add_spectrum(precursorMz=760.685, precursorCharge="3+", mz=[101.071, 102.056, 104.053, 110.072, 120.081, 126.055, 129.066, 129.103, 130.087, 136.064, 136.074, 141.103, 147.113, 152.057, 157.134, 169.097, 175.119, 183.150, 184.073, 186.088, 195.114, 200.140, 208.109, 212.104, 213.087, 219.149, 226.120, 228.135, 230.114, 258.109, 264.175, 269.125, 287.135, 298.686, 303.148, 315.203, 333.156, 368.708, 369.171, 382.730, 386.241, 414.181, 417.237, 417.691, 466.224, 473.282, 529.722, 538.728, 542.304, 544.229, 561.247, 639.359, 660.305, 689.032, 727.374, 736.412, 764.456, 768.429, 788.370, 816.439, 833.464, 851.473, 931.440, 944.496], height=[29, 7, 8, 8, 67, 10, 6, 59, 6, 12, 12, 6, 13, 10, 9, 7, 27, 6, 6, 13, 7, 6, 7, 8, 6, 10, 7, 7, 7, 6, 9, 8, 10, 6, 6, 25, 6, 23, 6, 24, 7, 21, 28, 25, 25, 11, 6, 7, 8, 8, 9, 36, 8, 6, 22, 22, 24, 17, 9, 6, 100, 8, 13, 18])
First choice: SSTGQTPMGQFVQPPPS(ph)AGGLR
Reliability: 90%
PTMs: phosphorylation on S17; Molecular formula: C94H151N28O34PS; Theoretical neutral mass: 2279.0406 Da; Explained intensity: 55%; Bonds covered: 4 of 21; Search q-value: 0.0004; From protein: RNA-binding protein VTS1 (vts1, Q7RZQ3); Species: Neurospora crassa; Observed mass: 2279.033 Da
What each peak is:
mz,ion
175.119,y1
473.282,y5
369.171,y7++
931.440,y9
466.224,y9++
542.304,y6-H3PO4
639.359,y7-H3PO4
736.412,y8-H3PO4
368.708,y8-H3PO4++
833.464,y9-H3PO4
417.237,y9-H3PO4++
258.109,b3-H2O
129.066,int. AG
186.088,int. GQ
195.114,int. PP
200.140,int. VQ-CO
212.104,int. QT-H2O
226.120,int. QP
228.135,int. VQ
230.114,int. QT
269.125,int. TGQ-H2O
287.135,int. TGQ
333.156,int. GQF
414.181,int. PMGQ
561.247,int. PMGQF
101.071,immonium Q
104.053,immonium M
120.081,immonium F

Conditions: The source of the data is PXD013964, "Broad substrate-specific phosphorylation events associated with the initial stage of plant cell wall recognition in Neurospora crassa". The sample was prepared from Neurospora crassa. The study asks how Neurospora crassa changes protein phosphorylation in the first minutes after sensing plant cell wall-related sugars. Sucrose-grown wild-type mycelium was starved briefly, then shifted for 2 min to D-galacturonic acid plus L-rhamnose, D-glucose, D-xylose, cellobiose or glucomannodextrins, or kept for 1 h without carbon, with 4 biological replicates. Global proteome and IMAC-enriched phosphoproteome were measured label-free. Recorded for this sample: strain: FGSC 2489; genotype: wild type; medium: Vogel's salts, pre-grown on 2% sucrose; treatment: glucomannodextrins; dose: 2 mM; time: 2 minute; extract: IMAC phosphopeptide enrichment. The proteins underwent trypsin digestion. Acquisition was done on Q Exactive.